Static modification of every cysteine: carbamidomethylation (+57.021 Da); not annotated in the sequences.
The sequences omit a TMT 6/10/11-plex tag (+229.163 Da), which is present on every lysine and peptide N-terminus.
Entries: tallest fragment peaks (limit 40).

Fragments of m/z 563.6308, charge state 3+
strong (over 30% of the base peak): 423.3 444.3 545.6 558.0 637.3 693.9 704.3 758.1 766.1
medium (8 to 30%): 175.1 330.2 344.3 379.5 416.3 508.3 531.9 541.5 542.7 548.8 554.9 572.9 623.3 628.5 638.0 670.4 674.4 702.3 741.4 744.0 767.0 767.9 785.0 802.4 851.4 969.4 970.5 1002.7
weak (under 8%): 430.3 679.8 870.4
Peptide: TRAEAEQEELQR
Assignment confidence: 99%
Bond coverage: 8 of 11 | From protein: Man1/Src1-like C-terminal domain-containing protein (PAPYR_8339, A0ABQ8UGJ0) | Precursor neutral mass: 1687.871 Da | Order not shown by the fragments: R2-E4, A5-E6
Fragment ions: y1 175.1; b4^2 344.3; y3 416.3; b6^2 444.3; b7^2 508.3; y4 545.6; p-H2O^3 558.0; b8^2 572.9; b9-H2O^2 628.5; b9^2 637.3; b4-NH3 670.4; y5 674.4; y11^2 679.8; b10^2 693.9; b5-NH3 741.4; b11^2 758.1; y6 802.4; b6-NH3 870.4; y8 1002.7

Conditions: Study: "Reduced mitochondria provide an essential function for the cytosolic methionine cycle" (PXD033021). The sample originates from Paratrimastix pyriformis. Protein digestion was performed with trypsin. Fragment spectra were generated by CID and measured on Orbitrap Fusion. Fragments were measured at unit resolution, so match them within 0.5 m/z.